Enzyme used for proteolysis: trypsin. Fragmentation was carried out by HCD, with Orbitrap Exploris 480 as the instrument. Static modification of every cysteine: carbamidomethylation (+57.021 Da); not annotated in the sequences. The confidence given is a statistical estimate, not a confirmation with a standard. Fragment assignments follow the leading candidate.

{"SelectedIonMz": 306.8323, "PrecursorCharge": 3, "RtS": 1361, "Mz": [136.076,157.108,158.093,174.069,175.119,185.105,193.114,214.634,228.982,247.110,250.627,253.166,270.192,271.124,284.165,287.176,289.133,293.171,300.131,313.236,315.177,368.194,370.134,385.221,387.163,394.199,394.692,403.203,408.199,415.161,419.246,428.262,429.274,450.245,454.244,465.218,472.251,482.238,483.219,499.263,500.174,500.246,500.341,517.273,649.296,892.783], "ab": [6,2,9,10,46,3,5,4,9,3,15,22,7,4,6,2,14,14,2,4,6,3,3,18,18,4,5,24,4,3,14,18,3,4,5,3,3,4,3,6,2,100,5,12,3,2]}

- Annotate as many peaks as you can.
  b4+ 500.246, y1+ 175.119, y6++ 403.203, b2-NH3+ 253.166, RDD internal 387.163, b3+ 385.221, b4++ 250.627, y3+ 419.246, y2-NH3+ 289.133, y1-NH3+ 158.093, b2+ 270.192, y6-NH3++ 394.692, b3++ 193.114, y6-H2O++ 394.199, b4-H2O+ 482.238, b3-NH3+ 368.194, a4+ 472.251, b4-NH3+ 483.219, y5+ 649.296, y1-H2O+ 157.108

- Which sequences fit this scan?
  LRDDIMR (confidence 0.99)